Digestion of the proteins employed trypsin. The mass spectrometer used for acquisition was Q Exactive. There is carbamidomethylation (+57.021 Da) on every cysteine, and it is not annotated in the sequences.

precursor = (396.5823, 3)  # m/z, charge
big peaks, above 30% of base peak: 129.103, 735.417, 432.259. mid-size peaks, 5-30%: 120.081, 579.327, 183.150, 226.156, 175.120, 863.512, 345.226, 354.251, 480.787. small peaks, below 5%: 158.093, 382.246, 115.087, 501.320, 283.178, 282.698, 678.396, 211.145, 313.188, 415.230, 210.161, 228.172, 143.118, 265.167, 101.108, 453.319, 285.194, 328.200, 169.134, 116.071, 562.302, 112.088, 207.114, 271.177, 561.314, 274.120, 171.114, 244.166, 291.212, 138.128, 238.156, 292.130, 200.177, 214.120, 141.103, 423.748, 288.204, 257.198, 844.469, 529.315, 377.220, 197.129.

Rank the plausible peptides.
1. KVPKGVFSGLR 0.99

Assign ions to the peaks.
ion	m/z
y1 +R	175.120
y2 +L	288.204
y3 +G	345.226
y4 +S	432.259
y5 +F	579.327
y6 +V	678.396
y7 +G	735.417
y8 +K	863.512
y9++ +P	480.787
b2 +KV	228.172
b4 +PK	453.319
y1-NH3	158.093
y2-NH3	271.177
y3-NH3	328.200
y4-NH3	415.230
y5-H2O	561.314
y5-NH3	562.302
y8-NH3++	423.748
b2-H2O	210.161
b2-NH3	211.145
a1	101.108
a2	200.177
int(GL-CO)	143.118
int(VP-CO)	169.134
int(GL)	171.114
int(VP)	197.129
int(PK)	226.156
int(FSG-H2O)	274.120
int(PKG)	283.178
int(KGV)	285.194
int(FSG)	292.130
int(VPKG)	382.246
int(PKGVF)	529.315
imm(R-NH3)	112.088
imm(F)	120.081